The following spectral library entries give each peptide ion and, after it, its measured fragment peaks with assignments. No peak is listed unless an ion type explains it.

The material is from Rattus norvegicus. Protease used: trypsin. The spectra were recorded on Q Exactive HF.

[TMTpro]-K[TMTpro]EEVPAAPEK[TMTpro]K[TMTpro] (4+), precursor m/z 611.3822
305.214 8% "tag ion" / 451.320 10% "y1" / 737.517 5% "b1" / 866.558 4% "b2" / 883.622 6% "y2" / 967.608 6% "a3" / 978.582 4% "b3-NH3" / 995.602 45% "b3" / 1066.675 14% "a4" / 1094.671 50% "b4"
1109.718 42% "y4" / 1180.755 12% "y5" / 1191.723 11% "b5" / 1234.766 3% "y6-NH3" / 1251.793 5% "y6" / 1262.761 19% "b6" / 1305.803 4% "a7" / 1333.798 22% "b7" / 1348.845 51% "y7" / 1447.913 4% "y8"
2442.509 100% "precursor"
Assignment confidence: very strong

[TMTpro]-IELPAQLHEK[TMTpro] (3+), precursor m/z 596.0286
110.071 45% "imm. H" / 141.102 3% "internal PA-CO" / 169.097 6% "internal PA" / 223.155 3% "internal LH-CO" / 251.150 5% "internal LH" / 267.109 5% "internal HE" / 297.156 18% "internal PAQ" / 305.214 10% "tag ion" / 390.303 5% "a1" / 410.239 3% "internal LPAQ"
418.298 14% "b1" / 451.320 34% "y1" / 519.346 3% "a2" / 547.341 43% "b2" / 562.352 6% "y2-H2O" / 580.362 52% "y2" / 632.429 7% "a3" / 660.425 100% "b3" / 676.340 3% "internal PAQLHE" / 717.421 73% "y3"
757.478 12% "b4" / 800.518 5% "a5" / 828.515 34% "b5" / 830.505 17% "y4" / 928.578 6% "a6" / 941.536 5% "y5-NH3" / 956.573 32% "b6" / 958.563 3% "y5" / 1029.602 5% "y6" / 1069.658 17% "b7"
1109.629 3% "y7-NH3" / 1126.653 31% "y7" / 1206.716 5% "b8" / 1239.738 6% "y8" / 1335.754 5% "b9" / 1786.071 20% "precursor"
Assignment confidence: very strong